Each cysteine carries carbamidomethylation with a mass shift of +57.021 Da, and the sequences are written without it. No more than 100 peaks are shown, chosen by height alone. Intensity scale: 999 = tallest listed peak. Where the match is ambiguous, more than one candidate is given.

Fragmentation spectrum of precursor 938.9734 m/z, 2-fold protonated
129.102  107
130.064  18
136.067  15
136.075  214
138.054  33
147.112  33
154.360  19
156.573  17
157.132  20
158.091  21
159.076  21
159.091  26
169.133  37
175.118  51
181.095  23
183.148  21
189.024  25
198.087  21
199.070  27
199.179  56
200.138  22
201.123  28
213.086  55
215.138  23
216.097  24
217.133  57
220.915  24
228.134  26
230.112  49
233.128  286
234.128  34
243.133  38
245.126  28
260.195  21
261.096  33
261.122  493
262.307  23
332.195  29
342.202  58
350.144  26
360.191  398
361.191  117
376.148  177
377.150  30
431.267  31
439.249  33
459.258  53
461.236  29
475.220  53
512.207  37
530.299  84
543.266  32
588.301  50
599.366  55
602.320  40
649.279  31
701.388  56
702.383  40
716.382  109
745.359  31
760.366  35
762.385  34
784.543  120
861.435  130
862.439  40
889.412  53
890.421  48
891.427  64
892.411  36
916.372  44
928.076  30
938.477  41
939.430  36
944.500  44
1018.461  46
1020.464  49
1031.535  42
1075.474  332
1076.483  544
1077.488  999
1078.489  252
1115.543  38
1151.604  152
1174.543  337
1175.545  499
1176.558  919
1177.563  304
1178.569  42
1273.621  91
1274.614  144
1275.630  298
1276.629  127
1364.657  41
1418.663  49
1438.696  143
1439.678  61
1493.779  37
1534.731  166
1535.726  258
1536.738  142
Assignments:
136.08 Imm-Y
158.09 y1-17
175.12 y1
199.18 a2
342.20 b3
360.19 int. PYV
361.19 int. PYV 13C
376.15 int. DPY
377.15 int. DPY 13C
439.25 b4
459.26 int. PYVV
602.32 b5
701.39 b6
745.36 y6-17
762.39 y6
891.43 y7
1020.46 y8
1077.49 y9
1078.49 y9 13C
1115.54 b10
1176.56 y10
1177.56 y10 13C
1178.57 y10 13C2
1275.63 y11
1276.63 y11 13C
1438.70 y12
1535.73 y13
1536.74 y13 13C
Rank 1: ILDPYVVGEEH[Oxidation]YTVAR - 0.65
Neutral mass: 1875.932 Da

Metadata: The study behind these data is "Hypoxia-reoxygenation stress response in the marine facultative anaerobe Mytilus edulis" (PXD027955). The sample material stems from Mytilus edulis. Experimental condition: material: digestive gland mitochondria; extract: phosphoprotein enrichment; treatment: normoxic control. Protease used: trypsin. Acquired on Q Exactive.